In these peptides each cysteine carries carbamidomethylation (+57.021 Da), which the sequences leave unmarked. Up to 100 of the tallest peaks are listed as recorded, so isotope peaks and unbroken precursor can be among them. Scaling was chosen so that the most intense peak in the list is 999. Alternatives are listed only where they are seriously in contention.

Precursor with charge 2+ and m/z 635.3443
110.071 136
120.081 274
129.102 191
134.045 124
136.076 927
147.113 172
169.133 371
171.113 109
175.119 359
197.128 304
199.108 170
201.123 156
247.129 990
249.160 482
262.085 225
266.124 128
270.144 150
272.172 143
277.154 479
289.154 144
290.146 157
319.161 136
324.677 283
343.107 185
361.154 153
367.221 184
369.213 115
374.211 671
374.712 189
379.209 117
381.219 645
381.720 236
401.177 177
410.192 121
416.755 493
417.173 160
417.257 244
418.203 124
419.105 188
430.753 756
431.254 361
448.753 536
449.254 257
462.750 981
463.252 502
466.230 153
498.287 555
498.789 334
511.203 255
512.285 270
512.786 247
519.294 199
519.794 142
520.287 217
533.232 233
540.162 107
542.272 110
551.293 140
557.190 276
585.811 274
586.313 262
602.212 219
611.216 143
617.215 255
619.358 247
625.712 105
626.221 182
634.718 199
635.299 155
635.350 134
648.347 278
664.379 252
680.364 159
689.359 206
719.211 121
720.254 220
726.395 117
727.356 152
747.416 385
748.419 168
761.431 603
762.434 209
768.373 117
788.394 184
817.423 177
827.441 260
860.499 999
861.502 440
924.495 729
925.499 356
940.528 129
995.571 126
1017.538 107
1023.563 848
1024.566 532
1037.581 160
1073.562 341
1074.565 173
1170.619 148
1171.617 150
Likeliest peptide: VPTAIHQLYLD
Certainty: 99%
Chemical formula: C59H92N14O17; Error: -1.9 ppm; Share of listed intensity explained: 42%; Protein: Prolargin (PRELP, P51888); Residues: 240-250; Taxon: Homo sapiens; Peptide ends: one end was not made by the enzyme; Stretches of unproven order: T3-A4
Ion assignments:
134.045 y1
247.129 y2
410.192 y3
788.394 y6
1073.562 y9
1170.619 y10
585.811 y10++
197.128 b2
369.213 b4
619.358 b6
747.416 b7
374.211 b7++
860.499 b8
430.753 b8++
1023.563 b9
512.285 b9++
169.133 a2
995.571 a9
635.350 prec++
270.144 internal PTA
379.209 internal IHQ
520.287 internal PTAIH
542.272 internal HQLY
648.347 internal PTAIHQ
110.071 Imm-H
136.076 Imm-Y
374.712 b7++ M+1
431.254 b8++ M+1
512.786 b9++ M+1
586.313 y10++ M+1
748.419 b7 M+1
861.502 b8 M+1
1024.566 b9 M+1
1074.565 y9 M+1
1171.617 y10 M+1

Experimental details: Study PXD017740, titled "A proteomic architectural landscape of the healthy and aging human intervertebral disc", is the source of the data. Derived from Homo sapiens. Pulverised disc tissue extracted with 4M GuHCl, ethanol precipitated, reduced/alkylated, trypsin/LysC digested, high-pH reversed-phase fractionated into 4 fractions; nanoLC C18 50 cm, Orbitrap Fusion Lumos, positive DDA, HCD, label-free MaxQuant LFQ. Protein cleavage by trypsin. Instrument: Orbitrap Fusion Lumos; fragmentation: HCD.